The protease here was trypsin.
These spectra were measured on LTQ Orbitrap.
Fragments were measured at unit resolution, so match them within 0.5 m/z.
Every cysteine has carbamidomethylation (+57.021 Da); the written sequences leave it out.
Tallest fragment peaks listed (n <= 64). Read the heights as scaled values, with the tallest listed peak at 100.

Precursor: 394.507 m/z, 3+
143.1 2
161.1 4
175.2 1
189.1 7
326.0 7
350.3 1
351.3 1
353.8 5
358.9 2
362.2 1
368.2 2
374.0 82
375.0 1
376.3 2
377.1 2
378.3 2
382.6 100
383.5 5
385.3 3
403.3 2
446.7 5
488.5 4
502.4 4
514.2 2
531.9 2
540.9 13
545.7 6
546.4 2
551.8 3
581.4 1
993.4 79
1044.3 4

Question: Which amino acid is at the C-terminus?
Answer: Lysine, symbol K.

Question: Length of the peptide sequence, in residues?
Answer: Length: 11 residues.

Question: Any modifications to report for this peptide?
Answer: No.

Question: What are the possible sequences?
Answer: TSTSSHDDGFK (almost certain, 99%)

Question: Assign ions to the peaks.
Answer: 161.1 = a2 | 189.1 = b2 | 377.1 = b4 | 446.7 = y8^2 | 531.9 = y10-H2O^2 | 540.9 = y10^2 | 581.4 = y5 | 993.4 = y9

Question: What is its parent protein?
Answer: Uncharacterized protein (NPIL_72651, A0A8X6IZR8), residues 578 to 588.

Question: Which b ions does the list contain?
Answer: b2 and b4.